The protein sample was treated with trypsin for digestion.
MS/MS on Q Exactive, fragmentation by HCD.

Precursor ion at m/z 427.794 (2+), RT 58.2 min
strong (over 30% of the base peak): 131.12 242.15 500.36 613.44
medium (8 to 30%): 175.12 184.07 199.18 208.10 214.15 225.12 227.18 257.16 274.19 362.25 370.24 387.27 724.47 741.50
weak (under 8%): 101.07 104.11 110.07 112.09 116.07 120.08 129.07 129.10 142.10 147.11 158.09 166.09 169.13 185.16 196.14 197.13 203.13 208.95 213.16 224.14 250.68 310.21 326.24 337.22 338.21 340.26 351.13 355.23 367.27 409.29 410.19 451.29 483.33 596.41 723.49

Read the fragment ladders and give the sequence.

Precursor: m/z 427.794; charge: 2+; neutral mass: 853.573 Da.

From the C-terminus, the y series, with water plus one proton (19.018) as its origin:
y1 175.12: +156.10 = R
y2 274.19: +99.07 = V
y3 387.27: +113.08 = L/I
y4 500.36: +113.09 = L/I
y5 613.44: +113.08 = L/I
y6 741.50: +128.06 = Q
Remaining mass between the last y ion and MH+: 113.08 = L/I

Take a proton (1.007) as the start and read the b series from the N-terminus:
b2 242.15: +241.14 = possibly L/I + Q (order not shown)
b3 355.23: +113.08 = L/I

The matching peptide is IQIILVR; 853.575 Da is its calculated mass. The masses do not tell L from I, so that choice is not read from the ladders.

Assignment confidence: 0.99
Interpreted peaks: [(101.07, "imm. Q"), (112.09, "imm. R-NH3"), (158.09, "y1-NH3"), (175.12, "y1"), (185.16, "internal-LV-CO"), (199.18, "internal-II-CO"), (213.16, "internal-LV"), (214.15, "a2"), (224.14, "b2-H2O"), (225.12, "b2-NH3"), (227.18, "internal-II"), (242.15, "b2"), (250.68, "y4 2+"), (257.16, "y2-NH3"), (274.19, "y2"), (326.24, "internal-ILV"), (337.22, "b3-H2O"), (338.21, "b3-NH3"), (340.26, "internal-IIL"), (355.23, "b3"), (370.24, "y3-NH3"), (387.27, "y3"), (451.29, "b4-NH3"), (483.33, "y4-NH3"), (500.36, "y4"), (596.41, "y5-NH3"), (613.44, "y5"), (724.47, "y6-NH3"), (741.50, "y6")]